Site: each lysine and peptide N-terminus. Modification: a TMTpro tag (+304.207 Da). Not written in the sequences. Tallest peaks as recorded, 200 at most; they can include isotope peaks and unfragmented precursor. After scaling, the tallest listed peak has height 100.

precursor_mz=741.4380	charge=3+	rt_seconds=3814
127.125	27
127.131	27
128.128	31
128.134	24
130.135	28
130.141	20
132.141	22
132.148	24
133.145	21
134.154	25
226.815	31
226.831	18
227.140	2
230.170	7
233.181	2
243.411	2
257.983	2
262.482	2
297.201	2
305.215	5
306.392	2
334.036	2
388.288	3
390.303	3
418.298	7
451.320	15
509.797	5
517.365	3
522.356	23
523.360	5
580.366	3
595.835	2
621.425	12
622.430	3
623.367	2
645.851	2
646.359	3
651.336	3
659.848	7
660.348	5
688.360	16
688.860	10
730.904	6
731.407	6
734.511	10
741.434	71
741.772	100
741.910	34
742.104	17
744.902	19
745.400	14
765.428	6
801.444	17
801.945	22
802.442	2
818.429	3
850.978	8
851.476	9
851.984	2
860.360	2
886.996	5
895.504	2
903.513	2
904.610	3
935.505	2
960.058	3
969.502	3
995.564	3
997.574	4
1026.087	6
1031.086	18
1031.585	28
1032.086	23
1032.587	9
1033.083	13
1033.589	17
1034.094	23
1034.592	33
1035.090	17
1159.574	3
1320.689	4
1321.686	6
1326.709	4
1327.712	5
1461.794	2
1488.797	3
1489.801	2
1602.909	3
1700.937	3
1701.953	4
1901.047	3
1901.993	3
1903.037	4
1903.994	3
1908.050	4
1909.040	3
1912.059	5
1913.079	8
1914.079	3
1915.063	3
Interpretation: LVSREEGNEGILVAK
P(correct): 99%
PTMs: only the fixed ones | Calculated mass: 2221.2927 Da | Precursor mass error: -0.3 ppm | Matched intensity: 61% | Bonds covered: 9 of 14 | Taxon: Bdellovibrio bacteriovorus | Stretches of unproven order: S3-E6, G7-E9
Labelled peaks: y1 at 451.320 | y2 at 522.356 | y3 at 621.425 | y4 at 734.511 | y6 at 904.610 | b1 at 418.298 | b2 at 517.365 | b6++ at 509.797 | b9++ at 659.848 | b10++ at 688.360 | b11 at 1488.797 | b11++ at 744.902 | b12++ at 801.444 | b13 at 1700.937 | b13++ at 850.978 | b9-NH3++ at 651.336 | a1 at 390.303 | prec+++ at 741.434 | tag ion at 305.215 | tag reporter at 127.125 | tag reporter at 127.131 | tag reporter at 128.128 | tag reporter at 128.134 | tag reporter at 130.135 | tag reporter at 130.141 | tag reporter at 132.141 | tag reporter at 132.148 | tag reporter at 133.145 | tag reporter at 134.154 | y2 isotope at 523.360 | y3 isotope at 622.430 | b9++ isotope at 660.348 | b10++ isotope at 688.860 | prec+++ isotope at 741.772 | prec+++ 2nd isotope at 742.104 | b11++ isotope at 745.400 | b12++ isotope at 801.945 | b12++ 2nd isotope at 802.442 | b13++ isotope at 851.476 | b13++ 2nd isotope at 851.984 | b11 isotope at 1489.801 | b13 isotope at 1701.953

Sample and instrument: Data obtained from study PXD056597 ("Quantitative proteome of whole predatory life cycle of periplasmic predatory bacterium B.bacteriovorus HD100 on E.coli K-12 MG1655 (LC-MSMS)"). The sample was taken from Bdellovibrio bacteriovorus HD100. Recorded for this sample: strain: HD100 and K-12 MG1655; material: cell pellet; genotype: wild type; medium: Ca/HEPES buffer. Protein digestion was performed with trypsin. What were the spectra measured on? Orbitrap Fusion Lumos.